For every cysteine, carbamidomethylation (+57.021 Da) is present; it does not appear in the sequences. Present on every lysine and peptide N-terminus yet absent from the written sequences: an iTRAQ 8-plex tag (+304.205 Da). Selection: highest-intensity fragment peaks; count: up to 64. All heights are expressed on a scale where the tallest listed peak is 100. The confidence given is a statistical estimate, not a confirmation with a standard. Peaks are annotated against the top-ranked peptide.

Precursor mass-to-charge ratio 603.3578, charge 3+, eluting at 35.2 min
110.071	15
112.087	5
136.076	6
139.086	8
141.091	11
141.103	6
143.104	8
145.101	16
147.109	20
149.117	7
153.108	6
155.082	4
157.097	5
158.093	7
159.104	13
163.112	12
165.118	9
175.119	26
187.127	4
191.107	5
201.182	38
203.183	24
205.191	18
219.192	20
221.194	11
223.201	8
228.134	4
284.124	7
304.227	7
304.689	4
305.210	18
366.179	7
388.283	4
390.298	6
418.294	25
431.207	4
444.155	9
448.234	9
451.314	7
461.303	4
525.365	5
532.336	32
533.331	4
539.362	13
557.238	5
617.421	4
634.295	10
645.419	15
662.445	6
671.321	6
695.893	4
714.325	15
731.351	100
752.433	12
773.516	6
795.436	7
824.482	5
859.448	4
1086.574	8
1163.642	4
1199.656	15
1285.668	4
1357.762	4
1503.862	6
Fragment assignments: y1 +R = 175.119 | y3 +CL = 448.234 | y5 +GE = 634.295 | y6 +P = 731.351 | y6++ = 366.179 | y7 +K = 1163.642 | y9++ +NL = 695.893 | b1 +L = 418.294 | b2 +N = 532.336 | b3 +L = 645.419 | b4++ +K = 539.362 | y1-NH3 = 158.093 | y3-NH3 = 431.207 | y6-NH3 = 714.325 | b8-NH3 = 1503.862 | b8-NH3++ = 752.433 | a1 = 390.298 | a3 = 617.421 | int(PG) = 155.082 | int(NL) = 228.134 | int(PGE) = 284.124 | int(PGEC) = 444.155 | int(PGECL) = 557.238 | imm R-NH3 = 112.087 | tag ion = 305.210
Hits:
- LNLKPGECLR - near certain
Modified residues: only the fixed ones
Error: -4.6 ppm
Share of listed intensity explained: 49%
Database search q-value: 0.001
Measured neutral mass: 1807.052 Da
Termini: one end was not made by the enzyme
Order not shown by the fragments: G6-E7, C8-L9

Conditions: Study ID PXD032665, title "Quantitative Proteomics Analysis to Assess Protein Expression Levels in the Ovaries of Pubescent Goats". The sample derives from Capra hircus. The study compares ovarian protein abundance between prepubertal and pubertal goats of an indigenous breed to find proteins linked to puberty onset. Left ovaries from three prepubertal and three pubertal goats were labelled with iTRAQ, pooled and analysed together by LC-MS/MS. Experimental condition: strain: Anhui white goat; material: ovary; itraq mix: prepubertal and pubertal ovaries. Enzyme used for proteolysis: trypsin. Measured on Q Exactive HF.